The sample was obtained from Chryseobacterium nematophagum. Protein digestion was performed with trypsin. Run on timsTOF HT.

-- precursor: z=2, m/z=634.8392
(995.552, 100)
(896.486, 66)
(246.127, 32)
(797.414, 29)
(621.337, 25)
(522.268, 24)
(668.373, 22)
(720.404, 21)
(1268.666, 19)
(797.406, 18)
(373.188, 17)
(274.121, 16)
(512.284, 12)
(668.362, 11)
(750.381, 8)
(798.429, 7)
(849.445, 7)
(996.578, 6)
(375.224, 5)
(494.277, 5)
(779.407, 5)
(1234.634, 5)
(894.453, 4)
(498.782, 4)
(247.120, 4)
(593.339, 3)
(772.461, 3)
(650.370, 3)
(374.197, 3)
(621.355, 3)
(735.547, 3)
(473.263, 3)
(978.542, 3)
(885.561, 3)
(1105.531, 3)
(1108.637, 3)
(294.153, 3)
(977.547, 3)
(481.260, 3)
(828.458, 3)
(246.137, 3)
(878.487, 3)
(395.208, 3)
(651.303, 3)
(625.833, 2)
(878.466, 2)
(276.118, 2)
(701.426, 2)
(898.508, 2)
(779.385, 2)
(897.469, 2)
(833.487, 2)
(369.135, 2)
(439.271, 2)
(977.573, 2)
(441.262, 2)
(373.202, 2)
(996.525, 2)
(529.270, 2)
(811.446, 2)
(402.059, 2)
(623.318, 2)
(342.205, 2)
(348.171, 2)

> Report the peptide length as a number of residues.
Residues: 11.

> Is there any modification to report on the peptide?
Yes. Mods: carbamidomethylation on C1.

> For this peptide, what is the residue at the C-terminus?
Residue: lysine (K).

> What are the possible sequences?
C(cam)IVVEGVHVEK [almost certain]

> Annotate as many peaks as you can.
246.127 is a2 | 274.121 is b2 | 373.188 is b3 | 375.224 is y3 | 494.277 is y4-H2O | 512.284 is y4 | 593.339 is y5-H2O | 625.833 is p-H2O^2 | 668.373 is y6 | 779.407 is y7-H2O | 797.414 is y7 | 878.466 is y8-H2O | 894.453 is b8 | 896.486 is y8 | 977.547 is y9-H2O | 995.552 is y9 | 1108.637 is y10 | 1268.666 is p

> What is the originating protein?
2,3,4,5-tetrahydropyridine-2,6-dicarboxylate N-succinyltransferase (D1632_10900, A0A3M7LCY1), residues 177 to 187 (other genes whose proteins hold it: 1).